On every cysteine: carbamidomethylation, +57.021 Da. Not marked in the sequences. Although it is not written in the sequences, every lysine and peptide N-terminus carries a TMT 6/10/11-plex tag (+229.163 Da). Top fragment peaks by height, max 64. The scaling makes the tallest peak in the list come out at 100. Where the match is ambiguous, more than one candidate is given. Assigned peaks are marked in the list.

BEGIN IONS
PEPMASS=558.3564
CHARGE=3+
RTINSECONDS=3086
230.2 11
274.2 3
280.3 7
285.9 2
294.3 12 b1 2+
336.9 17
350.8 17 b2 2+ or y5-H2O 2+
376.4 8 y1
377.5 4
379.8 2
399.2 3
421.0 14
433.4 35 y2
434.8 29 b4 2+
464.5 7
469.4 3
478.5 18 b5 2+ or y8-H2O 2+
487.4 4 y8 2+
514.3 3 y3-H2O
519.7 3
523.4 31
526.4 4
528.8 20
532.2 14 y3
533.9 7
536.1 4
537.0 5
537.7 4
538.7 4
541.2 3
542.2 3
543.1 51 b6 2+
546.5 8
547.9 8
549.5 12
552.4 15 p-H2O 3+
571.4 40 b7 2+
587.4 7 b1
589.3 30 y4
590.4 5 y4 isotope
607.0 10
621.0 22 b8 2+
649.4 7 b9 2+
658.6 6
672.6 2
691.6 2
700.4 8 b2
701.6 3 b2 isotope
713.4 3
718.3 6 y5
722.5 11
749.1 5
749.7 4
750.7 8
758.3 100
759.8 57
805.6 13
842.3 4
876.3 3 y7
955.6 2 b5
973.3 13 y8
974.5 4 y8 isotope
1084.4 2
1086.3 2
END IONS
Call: KLPASEGVGK (prob. 0.99)
PTMs: only the fixed ones
Chemical formula: C67[13C]12H136N15[15N]3O20
Precursor error: -1.1 ppm
Protein's organism: Homo sapiens
Measured neutral mass: 1672.047 Da
Order not shown by the fragments: none

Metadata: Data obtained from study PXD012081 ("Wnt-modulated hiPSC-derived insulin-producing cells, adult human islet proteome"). The sample was taken from Homo sapiens. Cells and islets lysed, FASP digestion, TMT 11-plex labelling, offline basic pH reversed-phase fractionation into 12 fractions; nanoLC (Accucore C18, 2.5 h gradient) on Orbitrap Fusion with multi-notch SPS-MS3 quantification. enzyme=trypsin. Run on Orbitrap Fusion, fragmented with CID. Fragments were measured at unit resolution, so match them within 0.5 m/z.